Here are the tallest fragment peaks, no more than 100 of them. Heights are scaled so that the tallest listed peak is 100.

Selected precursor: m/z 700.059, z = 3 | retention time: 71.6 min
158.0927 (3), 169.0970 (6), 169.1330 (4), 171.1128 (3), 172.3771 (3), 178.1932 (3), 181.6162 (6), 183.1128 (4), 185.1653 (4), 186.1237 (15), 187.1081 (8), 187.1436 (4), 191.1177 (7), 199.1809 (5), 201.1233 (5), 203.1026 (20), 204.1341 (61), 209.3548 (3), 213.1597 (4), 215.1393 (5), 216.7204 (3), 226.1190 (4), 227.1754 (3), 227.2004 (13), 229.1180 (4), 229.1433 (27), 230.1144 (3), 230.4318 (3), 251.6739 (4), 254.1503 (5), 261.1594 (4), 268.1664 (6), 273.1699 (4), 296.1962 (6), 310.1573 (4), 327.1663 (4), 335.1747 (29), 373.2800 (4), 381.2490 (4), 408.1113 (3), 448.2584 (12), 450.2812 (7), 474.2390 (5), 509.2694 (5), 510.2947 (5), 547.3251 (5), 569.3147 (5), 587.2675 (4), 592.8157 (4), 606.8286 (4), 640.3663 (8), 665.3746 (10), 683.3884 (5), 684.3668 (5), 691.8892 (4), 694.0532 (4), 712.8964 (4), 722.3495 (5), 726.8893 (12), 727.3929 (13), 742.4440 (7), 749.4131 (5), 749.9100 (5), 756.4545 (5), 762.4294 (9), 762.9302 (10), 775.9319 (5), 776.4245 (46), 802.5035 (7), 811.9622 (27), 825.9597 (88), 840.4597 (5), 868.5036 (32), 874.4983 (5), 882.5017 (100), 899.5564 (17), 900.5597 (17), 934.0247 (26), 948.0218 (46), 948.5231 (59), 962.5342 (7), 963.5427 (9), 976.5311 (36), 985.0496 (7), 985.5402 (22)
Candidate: [Gln->pyro-Glu]-QMQNIRTSLRGLAVVLMGK
How sure: probable
Mods: cyclisation to pyroglutamate on the N-terminus
Monoisotopic mass: 2097.1551 Da
Share of listed intensity explained: 54%
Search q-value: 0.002
From protein: Large ribosomal subunit protein uL10 (RpLP0, P19889)
Location: 39-57
Taxon: Drosophila melanogaster
Neutral mass: 2097.155 Da
What each peak is: int GL 171.1128 | int SL-H2O 183.1128 | int VL-CO 185.1653 | y_2-H2O 186.1237 | y_2-NH3 187.1081 | int SL 201.1233 | y_2 204.1341 | int VL 213.1597 | y_3 335.1747 | y_4 448.2584 | y_5 547.3251 | parent-H2O(3+) 694.0532 | b_13(2+) 726.8893 | b_13(2+)+i 727.3929 | y_14-NH3(2+) 742.4440 | b_14(2+) 776.4245 | b_15(2+) 825.9597 | b_16(2+) 882.5017 | b_17(2+) 948.0218 | b_17(2+)+i 948.5231 | b_18(2+) 976.5311

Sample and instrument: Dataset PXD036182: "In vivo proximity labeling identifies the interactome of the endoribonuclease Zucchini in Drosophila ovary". Sampled organism(s): Drosophila melanogaster. The digesting enzyme was trypsin. Peptides were fragmented with HCD and the spectra were recorded on Orbitrap Eclipse.